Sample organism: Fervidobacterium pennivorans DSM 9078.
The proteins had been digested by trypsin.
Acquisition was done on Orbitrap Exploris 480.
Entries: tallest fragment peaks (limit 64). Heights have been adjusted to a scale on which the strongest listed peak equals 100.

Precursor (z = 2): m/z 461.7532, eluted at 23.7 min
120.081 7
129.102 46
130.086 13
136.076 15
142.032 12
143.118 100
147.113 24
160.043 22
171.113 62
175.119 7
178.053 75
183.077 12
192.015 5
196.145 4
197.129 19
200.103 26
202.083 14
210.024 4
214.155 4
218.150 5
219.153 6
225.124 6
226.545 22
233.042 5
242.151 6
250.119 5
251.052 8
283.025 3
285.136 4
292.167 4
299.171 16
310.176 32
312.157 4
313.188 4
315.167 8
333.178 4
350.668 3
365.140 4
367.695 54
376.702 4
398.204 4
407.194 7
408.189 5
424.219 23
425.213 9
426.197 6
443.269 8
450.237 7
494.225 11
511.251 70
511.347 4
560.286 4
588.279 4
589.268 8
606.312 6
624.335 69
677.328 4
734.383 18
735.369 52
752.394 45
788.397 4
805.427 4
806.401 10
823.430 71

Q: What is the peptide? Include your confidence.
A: VAQLSNYK
Confidence: almost certain

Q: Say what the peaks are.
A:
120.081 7 ?
129.102 46 y1-H2O
130.086 13 y1-NH3
136.076 15 Imm-Y
142.032 12 ?
143.118 100 a2
147.113 24 y1
160.043 22 ?
171.113 62 b2
175.119 7 ?
178.053 75 ?
183.077 12 ?
192.015 5 ?
196.145 4 ?
197.129 19 ?
200.103 26 int. AQ
202.083 14 int. SN
210.024 4 ?
214.155 4 int. QL-CO
218.150 5 ?
219.153 6 ?
225.124 6 ?
226.545 22 ?
233.042 5 ?
242.151 6 int. QL
250.119 5 ?
251.052 8 ?
283.025 3 ?
285.136 4 ?
292.167 4 y2-H2O
299.171 16 b3
310.176 32 y2
312.157 4 ?
313.188 4 int. AQL
315.167 8 int. LSN
333.178 4 ?
350.668 3 ?
365.140 4 ?
367.695 54 y6-H2O^2
376.702 4 y6^2
398.204 4 ?
407.194 7 y3-NH3
408.189 5 ?
424.219 23 y3
425.213 9 ?
426.197 6 ?
443.269 8 ?
450.237 7 ?
494.225 11 y4-NH3
511.251 70 y4
511.347 4 ?
560.286 4 ?
588.279 4 ?
589.268 8 ?
606.312 6 ?
624.335 69 y5
677.328 4 ?
734.383 18 y6-H2O
735.369 52 y6-NH3
752.394 45 y6
788.397 4 ?
805.427 4 y7-H2O
806.401 10 y7-NH3
823.430 71 y7

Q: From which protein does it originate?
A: Pseudouridine-5'-phosphate glycosidase (psuG, H9UDN8), residues 265 to 272.

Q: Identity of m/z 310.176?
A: The peak at m/z 310.176 comes from y2, that is, the last 2 residues (YK), charge 1+.

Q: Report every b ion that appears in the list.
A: b2 and b3.